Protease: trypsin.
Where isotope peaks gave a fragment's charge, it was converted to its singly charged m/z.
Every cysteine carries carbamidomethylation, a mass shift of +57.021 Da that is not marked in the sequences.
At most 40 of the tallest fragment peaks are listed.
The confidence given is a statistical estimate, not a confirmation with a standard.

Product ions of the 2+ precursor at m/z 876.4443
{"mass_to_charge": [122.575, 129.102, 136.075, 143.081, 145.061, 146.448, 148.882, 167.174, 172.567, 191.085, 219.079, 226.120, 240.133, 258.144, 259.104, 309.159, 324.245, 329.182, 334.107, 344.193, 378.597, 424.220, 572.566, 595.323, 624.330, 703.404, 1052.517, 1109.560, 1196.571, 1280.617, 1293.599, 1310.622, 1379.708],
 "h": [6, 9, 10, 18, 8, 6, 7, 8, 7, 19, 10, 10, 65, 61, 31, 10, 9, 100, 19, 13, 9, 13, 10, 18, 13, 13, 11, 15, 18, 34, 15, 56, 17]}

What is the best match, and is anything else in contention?
[+43.0058]-TLAINSGYDAQDTIVK
ID confidence: probable

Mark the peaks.
y1-H2O+ at 129.10, imm Y at 136.08, b1+ at 145.06, b2-H2O+ at 240.13, b2+ at 258.14, NSG internal at 259.10, b3+ at 329.18, y6+ at 703.40, y9+ at 1052.52, y10+ at 1109.56, y11+ at 1196.57, y12-NH3+ at 1293.60, y12+ at 1310.62

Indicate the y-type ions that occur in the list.
y6, y9, y10, y11 and y12.